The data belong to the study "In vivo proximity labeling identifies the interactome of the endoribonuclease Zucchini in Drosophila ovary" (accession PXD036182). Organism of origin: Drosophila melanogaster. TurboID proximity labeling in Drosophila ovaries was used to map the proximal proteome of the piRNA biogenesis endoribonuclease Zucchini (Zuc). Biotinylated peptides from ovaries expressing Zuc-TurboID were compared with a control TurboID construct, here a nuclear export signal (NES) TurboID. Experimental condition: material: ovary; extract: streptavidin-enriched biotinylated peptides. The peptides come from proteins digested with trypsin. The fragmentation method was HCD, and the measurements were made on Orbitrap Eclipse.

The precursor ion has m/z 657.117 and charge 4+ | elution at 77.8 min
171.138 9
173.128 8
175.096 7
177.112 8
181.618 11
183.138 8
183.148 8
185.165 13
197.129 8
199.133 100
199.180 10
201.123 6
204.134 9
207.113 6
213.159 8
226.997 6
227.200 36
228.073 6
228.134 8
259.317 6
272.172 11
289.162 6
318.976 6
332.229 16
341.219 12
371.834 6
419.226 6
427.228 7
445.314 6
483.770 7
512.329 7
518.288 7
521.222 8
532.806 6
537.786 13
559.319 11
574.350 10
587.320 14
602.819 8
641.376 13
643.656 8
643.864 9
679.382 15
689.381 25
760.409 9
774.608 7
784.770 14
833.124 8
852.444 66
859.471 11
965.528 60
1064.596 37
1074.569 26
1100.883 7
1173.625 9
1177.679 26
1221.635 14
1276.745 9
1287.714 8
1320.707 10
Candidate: GAFSNILRGTGGAFVLVLYDEIKK(cam)
Confidence: 0.55
Competing matches: GAFSNILRGTGGAFVLVLYDEIK(cam)K (0.20)
Fragment annotation, assuming the first: 852.444 [y6], 965.528 [y7], 1064.596 [y8], 1074.569 [b11], 1177.679 [y9], 689.381 [y5], 332.229 [y2], 679.382 [y18+++], 537.786 [b11++], 185.165 [VL-CO internal], 341.219 [NIL internal], 859.471 [b8], 574.350 [y4], 204.134 [y1], 1276.745 [y10], 521.222 [LYDE internal], 833.124 [y22+++], 228.134 [NI internal], 213.159 [VL internal], 532.806 [y8++], 445.314 [y3]